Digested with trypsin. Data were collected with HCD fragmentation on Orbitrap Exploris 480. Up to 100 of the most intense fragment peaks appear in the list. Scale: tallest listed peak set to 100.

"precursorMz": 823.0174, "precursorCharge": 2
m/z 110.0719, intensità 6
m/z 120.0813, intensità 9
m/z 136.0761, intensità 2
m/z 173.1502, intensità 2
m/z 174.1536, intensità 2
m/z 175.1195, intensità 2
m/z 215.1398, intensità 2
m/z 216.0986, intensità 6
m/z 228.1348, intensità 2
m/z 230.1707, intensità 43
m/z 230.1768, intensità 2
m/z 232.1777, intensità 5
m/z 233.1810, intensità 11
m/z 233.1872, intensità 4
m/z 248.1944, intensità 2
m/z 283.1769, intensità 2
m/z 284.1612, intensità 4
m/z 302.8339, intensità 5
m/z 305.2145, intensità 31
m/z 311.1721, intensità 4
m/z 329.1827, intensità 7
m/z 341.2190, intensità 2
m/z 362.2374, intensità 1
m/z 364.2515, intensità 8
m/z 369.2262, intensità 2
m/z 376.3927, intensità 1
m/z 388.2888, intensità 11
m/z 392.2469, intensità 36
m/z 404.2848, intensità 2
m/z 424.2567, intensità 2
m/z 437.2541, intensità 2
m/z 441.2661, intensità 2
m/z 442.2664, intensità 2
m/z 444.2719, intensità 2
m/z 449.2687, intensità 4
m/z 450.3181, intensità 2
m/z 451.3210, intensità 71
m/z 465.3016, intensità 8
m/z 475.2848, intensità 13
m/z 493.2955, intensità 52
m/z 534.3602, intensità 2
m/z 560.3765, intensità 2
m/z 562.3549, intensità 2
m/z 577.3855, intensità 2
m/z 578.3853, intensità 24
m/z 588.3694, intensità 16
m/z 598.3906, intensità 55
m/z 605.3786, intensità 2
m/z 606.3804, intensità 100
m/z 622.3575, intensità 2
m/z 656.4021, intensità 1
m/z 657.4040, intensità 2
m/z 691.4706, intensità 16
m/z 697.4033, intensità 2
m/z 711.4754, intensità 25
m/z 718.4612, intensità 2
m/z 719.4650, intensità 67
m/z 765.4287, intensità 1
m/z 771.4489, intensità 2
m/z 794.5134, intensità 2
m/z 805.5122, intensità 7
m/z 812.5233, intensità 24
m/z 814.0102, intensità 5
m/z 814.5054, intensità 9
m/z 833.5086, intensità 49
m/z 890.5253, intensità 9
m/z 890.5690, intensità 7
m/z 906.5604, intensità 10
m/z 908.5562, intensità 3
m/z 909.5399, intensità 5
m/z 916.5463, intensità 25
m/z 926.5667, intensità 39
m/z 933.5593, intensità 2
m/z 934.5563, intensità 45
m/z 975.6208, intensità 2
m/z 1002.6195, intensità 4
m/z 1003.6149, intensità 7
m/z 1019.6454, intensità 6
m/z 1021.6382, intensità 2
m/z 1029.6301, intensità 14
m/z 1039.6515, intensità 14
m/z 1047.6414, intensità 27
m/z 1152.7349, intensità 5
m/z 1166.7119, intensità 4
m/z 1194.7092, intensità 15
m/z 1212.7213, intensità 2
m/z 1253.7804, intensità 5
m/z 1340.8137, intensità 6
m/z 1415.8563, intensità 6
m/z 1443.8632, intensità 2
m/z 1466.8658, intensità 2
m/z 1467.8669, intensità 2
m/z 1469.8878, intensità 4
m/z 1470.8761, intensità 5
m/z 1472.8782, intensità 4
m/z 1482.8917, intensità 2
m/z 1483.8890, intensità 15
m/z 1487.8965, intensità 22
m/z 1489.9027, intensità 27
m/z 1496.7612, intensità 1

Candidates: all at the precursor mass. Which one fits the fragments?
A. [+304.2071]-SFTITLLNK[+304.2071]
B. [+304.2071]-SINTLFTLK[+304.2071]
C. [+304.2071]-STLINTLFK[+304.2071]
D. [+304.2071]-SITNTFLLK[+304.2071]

The peptide is [+304.2071]-STLINTLFK[+304.2071] (C). Matched b and y ions by option: 4 for A, 6 for B, 16 for C and 6 for D.

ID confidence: secure
Labelled peaks: 606.3804: b3, 451.3210: y1, 719.4650: b4, 598.3906: y2, 493.2955: b2, 833.5086: b5, 934.5563: b6, 926.5667: y5, 392.2469: b1, 305.2145: whole tag, 1047.6414: b7, 916.5463: b6-H2O, 711.4754: y3, 578.3853: a3, 812.5233: y4, 588.3694: b3-H2O, 691.4706: a4, 1194.7092: b8, 1039.6515: y6, 1029.6301: b7-H2O, 475.2848: b2-H2O, 906.5604: a6, 814.5054: precursor-NH3²⁺, 120.0813: imm F, 364.2515: a1, 465.3016: a2, 329.1827: int. INT, 805.5122: a5, 216.0986: int. NT, 1019.6454: a7, 1152.7349: y7, 1253.7804: y8, 909.5399: y5-NH3, 814.0102: precursor-H2O²⁺, 311.1721: int. INT-H2O, 1166.7119: a8, 908.5562: y5-H2O, 794.5134: y4-H2O, 442.2664: int. TLIN, 215.1398: int. TL, 1021.6382: y6-H2O, 341.2190: int. LIN, 228.1348: int. IN